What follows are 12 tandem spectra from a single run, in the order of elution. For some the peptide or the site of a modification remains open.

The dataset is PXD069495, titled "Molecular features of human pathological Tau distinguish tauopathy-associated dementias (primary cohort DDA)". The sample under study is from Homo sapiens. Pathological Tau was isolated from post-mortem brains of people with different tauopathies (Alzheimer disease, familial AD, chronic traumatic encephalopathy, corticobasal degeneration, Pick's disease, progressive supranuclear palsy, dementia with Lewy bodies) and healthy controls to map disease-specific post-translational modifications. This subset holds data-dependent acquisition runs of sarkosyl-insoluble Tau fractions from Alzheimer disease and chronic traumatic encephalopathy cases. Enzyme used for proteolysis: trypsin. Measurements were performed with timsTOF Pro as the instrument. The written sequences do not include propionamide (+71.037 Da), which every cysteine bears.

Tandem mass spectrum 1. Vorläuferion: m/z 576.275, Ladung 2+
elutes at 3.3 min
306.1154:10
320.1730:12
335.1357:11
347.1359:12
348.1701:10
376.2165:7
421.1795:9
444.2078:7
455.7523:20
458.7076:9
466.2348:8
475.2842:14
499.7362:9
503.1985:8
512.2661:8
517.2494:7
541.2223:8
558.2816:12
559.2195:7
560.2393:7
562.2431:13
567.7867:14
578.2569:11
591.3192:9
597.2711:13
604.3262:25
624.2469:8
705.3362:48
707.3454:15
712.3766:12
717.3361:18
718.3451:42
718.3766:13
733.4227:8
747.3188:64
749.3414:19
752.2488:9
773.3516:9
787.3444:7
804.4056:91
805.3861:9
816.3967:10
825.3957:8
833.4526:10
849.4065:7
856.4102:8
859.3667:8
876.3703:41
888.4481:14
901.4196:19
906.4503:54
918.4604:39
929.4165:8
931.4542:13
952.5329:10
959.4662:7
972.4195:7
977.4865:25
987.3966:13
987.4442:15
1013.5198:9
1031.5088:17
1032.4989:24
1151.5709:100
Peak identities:
376.2165 → y3 +TQK
604.3262 → y5 +DL
718.3766 → y6 +N
906.4503 → y8 +TS
977.4865 → y9 +A
347.1359 → b3 +CAT
888.4481 → y8-H2O
959.4662 → y9-H2O
859.3667 → b8-H2O
Peptide call: CATSNDLTQK
Assignment confidence: 90%
Calculated mass: 1150.5288 Da
Explained intensity: 15%

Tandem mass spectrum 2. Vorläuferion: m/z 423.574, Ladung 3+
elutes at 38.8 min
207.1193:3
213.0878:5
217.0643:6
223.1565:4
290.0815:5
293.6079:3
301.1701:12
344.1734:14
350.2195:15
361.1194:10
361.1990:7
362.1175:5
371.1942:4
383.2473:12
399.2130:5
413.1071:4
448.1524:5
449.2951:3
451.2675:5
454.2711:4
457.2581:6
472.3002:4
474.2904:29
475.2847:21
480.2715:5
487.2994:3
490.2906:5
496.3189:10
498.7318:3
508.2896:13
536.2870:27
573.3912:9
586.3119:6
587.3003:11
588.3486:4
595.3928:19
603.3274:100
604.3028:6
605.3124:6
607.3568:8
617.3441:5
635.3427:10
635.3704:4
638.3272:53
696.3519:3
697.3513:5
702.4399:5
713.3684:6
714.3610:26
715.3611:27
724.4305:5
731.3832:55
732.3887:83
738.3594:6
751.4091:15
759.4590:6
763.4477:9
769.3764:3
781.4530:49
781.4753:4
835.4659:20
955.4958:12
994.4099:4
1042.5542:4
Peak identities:
383.2473 → y3 +HVK
496.3189 → y4 +I
595.3928 → y5 +V
724.4305 → y6 +E
781.4530 → y7 +G
955.4958 → y8 +C
1042.5542 → y9 +S
763.4477 → y7-H2O
Peptide call: ILSCGEVIHVK
Assignment confidence: 90%
Calculated mass: 1267.6958 Da
Explained intensity: 14%

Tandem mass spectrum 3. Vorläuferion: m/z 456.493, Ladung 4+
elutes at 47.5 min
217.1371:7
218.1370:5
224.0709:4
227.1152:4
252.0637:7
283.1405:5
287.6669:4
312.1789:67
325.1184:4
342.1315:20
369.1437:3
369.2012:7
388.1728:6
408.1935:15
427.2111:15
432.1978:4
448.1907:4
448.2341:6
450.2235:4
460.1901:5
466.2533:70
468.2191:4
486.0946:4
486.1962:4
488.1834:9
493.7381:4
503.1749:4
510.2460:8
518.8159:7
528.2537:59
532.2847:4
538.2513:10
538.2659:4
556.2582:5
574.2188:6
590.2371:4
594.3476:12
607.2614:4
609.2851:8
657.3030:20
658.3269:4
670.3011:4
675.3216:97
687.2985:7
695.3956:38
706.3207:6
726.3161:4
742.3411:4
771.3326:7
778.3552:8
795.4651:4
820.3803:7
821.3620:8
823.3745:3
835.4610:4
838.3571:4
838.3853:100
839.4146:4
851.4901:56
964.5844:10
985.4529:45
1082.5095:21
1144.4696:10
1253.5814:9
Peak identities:
312.1789 → y2 +HR
369.2012 → y3 +G
466.2533 → y4 +P
594.3476 → y5 +K
695.3956 → y6 +T
851.4901 → y8 +GV
574.2188 → b5
687.2985 → b6 +L
342.1315 → int(PED)
Peptide call: MTPEDLTAIGVTKPGHR
Assignment confidence: 99%
Calculated mass: 1821.9407 Da
Explained intensity: 31%
Probable second peptide in the scan: DGNPFYFTDHR, charge 3, m/z 456.87; its peaks: y4 528.2537, y5 675.3216, y6 838.3853, y7 985.4529, y8 1082.5095, y10 1253.5814

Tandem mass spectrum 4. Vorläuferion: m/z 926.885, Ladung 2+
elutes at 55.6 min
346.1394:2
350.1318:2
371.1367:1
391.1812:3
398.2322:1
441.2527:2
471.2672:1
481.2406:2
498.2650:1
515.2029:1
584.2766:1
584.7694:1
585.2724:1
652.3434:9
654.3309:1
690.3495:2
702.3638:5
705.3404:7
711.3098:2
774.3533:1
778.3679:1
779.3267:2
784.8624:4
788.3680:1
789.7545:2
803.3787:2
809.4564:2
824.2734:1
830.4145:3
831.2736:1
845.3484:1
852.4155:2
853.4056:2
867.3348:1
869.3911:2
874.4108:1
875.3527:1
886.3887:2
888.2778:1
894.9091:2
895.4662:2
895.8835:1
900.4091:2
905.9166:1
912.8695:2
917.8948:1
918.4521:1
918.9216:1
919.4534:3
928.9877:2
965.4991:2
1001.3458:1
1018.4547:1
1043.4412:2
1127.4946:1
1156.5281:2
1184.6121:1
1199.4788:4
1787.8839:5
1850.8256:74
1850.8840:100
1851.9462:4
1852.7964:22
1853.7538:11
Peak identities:
391.1812 → y3 +DEK
705.3404 → y6 +SQV
852.4155 → y7 +F
965.4991 → y8 +L
845.3484 → y14++
888.2778 → b7
1001.3458 → b8 +L
824.2734 → b7-CH4SO
917.8948 → precursor-H2O++
Peptide call: YM[Oxidation]ADM[Oxidation]DELFSQVDEK
Assignment confidence: 90%
Calculated mass: 1851.7543 Da
Explained intensity: 6%

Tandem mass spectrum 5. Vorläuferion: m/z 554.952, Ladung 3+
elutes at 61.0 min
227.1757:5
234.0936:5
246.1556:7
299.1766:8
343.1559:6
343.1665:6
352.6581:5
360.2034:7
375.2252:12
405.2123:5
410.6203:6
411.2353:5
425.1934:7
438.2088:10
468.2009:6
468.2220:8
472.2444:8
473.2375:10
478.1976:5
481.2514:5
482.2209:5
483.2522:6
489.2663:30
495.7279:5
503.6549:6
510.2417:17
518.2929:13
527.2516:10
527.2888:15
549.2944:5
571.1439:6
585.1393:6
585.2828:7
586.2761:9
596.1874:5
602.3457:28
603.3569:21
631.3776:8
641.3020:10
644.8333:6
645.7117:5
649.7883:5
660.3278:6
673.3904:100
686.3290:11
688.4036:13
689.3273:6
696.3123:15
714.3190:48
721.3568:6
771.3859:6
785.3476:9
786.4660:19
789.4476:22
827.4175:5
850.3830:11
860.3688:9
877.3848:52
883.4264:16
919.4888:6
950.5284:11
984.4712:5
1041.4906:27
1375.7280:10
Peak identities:
375.2252 → y3 +IDK
489.2663 → y4 +N
602.3457 → y5 +L
673.3904 → y6 +A
786.4660 → y7 +L
585.2828 → b6
714.3190 → b7 +E
877.3848 → b8 +Y
495.7279 → b9++ +L
472.2444 → y4-NH3
721.3568 → y13-NH3++
468.2009 → b5-H2O
696.3123 → b7-H2O
686.3290 → a7
Peptide call: FGHGSVEYLALNIDK
Assignment confidence: 99%
Calculated mass: 1661.8413 Da
Explained intensity: 44%

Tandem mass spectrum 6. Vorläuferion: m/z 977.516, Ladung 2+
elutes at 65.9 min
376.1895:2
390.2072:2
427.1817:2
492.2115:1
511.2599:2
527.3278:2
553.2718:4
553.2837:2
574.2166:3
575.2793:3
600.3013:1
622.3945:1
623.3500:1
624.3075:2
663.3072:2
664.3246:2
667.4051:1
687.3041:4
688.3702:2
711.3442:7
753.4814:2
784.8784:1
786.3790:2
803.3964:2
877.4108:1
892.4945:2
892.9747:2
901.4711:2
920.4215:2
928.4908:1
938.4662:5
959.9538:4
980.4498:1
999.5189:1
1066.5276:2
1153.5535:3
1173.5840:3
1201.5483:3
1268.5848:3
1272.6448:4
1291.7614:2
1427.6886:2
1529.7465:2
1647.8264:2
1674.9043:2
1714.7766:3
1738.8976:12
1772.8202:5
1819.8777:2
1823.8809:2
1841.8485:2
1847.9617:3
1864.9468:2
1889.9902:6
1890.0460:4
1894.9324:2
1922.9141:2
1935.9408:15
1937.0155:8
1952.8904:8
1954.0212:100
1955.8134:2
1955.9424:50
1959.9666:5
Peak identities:
1201.5483 → y10
1427.6886 → y12 +LL
1738.8976 → y15 +PLT
527.3278 → b5
753.4814 → b7 +LL
1674.9043 → y15-CH4SO
622.3945 → b6-H2O
1954.0212 → precursor
Peptide call: SKPLTLLEYNLTM[Oxidation]DTAK
Assignment confidence: 60%

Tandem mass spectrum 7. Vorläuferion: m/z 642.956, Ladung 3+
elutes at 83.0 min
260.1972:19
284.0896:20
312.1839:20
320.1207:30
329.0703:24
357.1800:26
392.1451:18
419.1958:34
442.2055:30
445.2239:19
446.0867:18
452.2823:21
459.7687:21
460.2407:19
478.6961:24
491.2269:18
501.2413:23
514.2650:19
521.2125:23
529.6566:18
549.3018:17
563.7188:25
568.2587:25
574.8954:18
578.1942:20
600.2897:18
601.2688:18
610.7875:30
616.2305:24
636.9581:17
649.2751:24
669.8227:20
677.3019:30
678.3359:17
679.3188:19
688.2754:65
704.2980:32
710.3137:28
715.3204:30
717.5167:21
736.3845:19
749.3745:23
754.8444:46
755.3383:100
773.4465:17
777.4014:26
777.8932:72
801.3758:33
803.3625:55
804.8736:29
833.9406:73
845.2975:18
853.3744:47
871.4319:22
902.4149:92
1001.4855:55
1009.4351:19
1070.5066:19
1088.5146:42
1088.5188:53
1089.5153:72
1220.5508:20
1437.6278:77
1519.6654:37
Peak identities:
312.1839 → y2 +HR
688.2754 → y5 +SCD
801.3758 → y6 +L
902.4149 → y7 +T
1001.4855 → y8 +V
501.2413 → y8++
1088.5146 → y9 +S
1437.6278 → y12 +SMM
754.8444 → y13++ +A
320.1207 → b3 +GFD
419.1958 → b4 +V
1070.5066 → y9-H2O
601.2688 → y10-H2O++
710.3137 → y12-H2O++
853.3744 → y15-NH3++
636.9581 → precursor-H2O+++
Peptide call: GFDVASMMSVTLSCDHR
Assignment confidence: 99%
Calculated mass: 1925.8434 Da
Explained intensity: 32%

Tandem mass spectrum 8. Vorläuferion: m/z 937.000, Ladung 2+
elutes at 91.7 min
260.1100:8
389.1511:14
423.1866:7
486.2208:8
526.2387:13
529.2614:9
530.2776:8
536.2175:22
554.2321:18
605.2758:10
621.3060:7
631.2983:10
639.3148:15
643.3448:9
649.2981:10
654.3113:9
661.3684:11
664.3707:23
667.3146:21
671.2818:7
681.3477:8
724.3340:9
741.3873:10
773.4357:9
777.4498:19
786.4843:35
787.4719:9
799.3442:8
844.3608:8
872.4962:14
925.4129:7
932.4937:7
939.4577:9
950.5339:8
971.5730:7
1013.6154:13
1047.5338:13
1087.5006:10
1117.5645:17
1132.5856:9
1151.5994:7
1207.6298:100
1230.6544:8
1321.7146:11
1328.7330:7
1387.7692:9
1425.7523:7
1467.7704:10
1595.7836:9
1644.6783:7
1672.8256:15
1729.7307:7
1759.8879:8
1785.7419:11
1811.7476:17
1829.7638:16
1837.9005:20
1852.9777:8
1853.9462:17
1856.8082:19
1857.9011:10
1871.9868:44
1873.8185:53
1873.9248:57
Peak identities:
786.4843 → y7
1013.6154 → y9 +NI
1387.7692 → y12 +CVT
486.2208 → b4
1087.5006 → b9
Peptide call: NELECVTNISLANIIR
Assignment confidence: 60%

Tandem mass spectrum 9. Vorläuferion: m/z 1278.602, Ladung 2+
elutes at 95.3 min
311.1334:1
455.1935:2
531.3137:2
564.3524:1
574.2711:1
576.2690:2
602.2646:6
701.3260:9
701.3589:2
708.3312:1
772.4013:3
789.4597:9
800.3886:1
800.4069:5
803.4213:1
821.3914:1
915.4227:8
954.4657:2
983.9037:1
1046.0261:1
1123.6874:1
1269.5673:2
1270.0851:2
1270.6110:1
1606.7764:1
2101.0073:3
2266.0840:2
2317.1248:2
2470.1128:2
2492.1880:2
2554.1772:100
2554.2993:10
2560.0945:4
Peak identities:
564.3524 → y4
789.4597 → y6 +PQ
821.3914 → y13++
455.1935 → b3 +YQY
602.2646 → b4 +F
701.3260 → b5 +V
800.4069 → b6 +V
915.4227 → b7 +D
772.4013 → a6
1270.0851 → precursor-NH3++
Peptide call: YQYFVVDPM[Oxidation]AEYNMPQYILR
Assignment confidence: 55%
Lower-ranked matches: YQYFVVDPMAEYNM[Oxidation]PQYILR, 35%

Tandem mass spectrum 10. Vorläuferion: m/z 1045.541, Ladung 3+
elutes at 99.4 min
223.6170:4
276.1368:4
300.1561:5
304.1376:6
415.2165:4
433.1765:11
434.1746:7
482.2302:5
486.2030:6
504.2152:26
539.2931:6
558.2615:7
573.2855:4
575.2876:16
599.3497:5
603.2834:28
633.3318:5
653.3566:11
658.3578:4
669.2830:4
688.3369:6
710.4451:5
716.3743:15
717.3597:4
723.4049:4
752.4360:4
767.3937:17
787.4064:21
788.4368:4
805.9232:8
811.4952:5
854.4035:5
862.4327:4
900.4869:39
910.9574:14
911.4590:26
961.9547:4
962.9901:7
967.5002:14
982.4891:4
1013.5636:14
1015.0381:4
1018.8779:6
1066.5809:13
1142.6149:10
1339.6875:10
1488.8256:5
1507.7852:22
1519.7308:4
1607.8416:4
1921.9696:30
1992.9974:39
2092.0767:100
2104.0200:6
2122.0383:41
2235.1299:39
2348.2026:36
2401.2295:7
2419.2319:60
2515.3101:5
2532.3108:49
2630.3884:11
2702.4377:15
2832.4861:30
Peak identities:
653.3566 → y6
767.3937 → y7 +N
967.5002 → y9 +SL
1066.5809 → y10 +V
1339.6875 → y12 +CV
1507.7852 → y14 +PA
862.4327 → y16++ +DT
910.9574 → y17++ +P
1921.9696 → y18 +T
1992.9974 → y19 +A
2122.0383 → y20 +E
2235.1299 → y21 +L
2348.2026 → y22 +L
2419.2319 → y23 +A
2532.3108 → y24 +I
2702.4377 → y26 +AV
304.1376 → b3 +M[Oxidation]GV
433.1765 → b4 +E
504.2152 → b5 +A
603.2834 → b6 +V
716.3743 → b7 +I
787.4064 → b8 +A
900.4869 → b9 +L
1013.5636 → b10 +L
1142.6149 → b11 +E
2104.0200 → y20-H2O
2401.2295 → y23-H2O
2515.3101 → y24-NH3
486.2030 → b5-H2O
723.4049 → b8-CH4SO
276.1368 → a3
575.2876 → a6
300.1561 → int(VEA)
911.4590 → y17++ M+1
Peptide call: M[Oxidation]GVEAVIALLEATPDTPACVVSLNGNHAVR
Assignment confidence: 99%
Calculated mass: 3133.5900 Da
Explained intensity: 71%

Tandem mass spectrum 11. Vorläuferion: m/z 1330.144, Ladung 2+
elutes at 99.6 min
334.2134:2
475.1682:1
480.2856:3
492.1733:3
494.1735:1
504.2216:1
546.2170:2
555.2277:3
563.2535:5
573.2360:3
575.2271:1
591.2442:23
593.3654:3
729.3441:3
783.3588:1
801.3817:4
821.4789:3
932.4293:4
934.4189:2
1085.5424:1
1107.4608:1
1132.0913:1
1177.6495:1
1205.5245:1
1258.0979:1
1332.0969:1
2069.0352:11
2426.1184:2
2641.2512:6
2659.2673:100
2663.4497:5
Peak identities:
480.2856 → y4
593.3654 → y5 +L
821.4789 → y7 +DL
1177.6495 → y10 +DQL
2069.0352 → y17
492.1733 → b4
591.2442 → b5 +V
801.3817 → b7 +PL
932.4293 → b8 +M
1205.5245 → b10 +CV
2426.1184 → b20
573.2360 → b5-H2O
783.3588 → b7-H2O
563.2535 → a5
2659.2673 → precursor
729.3441 → int(PLMCVN)
Peptide call: CSTEVPLMCVNYDQLDLLFVSK
Assignment confidence: 90%
Calculated mass: 2658.2743 Da
Explained intensity: 85%

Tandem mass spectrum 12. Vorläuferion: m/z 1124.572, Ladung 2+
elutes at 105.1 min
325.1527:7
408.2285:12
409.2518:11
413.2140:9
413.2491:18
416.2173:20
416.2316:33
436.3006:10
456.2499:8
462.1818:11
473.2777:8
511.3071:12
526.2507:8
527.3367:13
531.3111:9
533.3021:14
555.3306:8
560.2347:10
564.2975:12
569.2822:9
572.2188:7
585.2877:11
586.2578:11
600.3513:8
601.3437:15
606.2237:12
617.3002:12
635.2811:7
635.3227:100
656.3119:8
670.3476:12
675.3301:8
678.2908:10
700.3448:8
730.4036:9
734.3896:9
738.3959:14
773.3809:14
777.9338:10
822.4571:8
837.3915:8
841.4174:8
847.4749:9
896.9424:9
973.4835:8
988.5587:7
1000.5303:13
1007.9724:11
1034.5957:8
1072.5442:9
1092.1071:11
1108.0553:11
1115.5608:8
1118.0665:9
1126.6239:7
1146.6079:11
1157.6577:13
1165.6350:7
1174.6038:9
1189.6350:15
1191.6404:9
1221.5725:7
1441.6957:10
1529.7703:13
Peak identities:
564.2975 → y5
635.3227 → y6 +A
734.3896 → y7 +V
847.4749 → y8 +L
416.2173 → b3 +[Acetyl]-M[Oxidation]LL
600.3513 → b5 +LA
1072.5442 → y10-NH3
1115.5608 → precursor-H2O++
Peptide call: [Acetyl]-M[Oxidation]LLLADMDVVNQLVAGGQFR
Assignment confidence: 80%
Lower-ranked matches: [Acetyl]-MLLLADM[Oxidation]DVVNQLVAGGQFR, 10%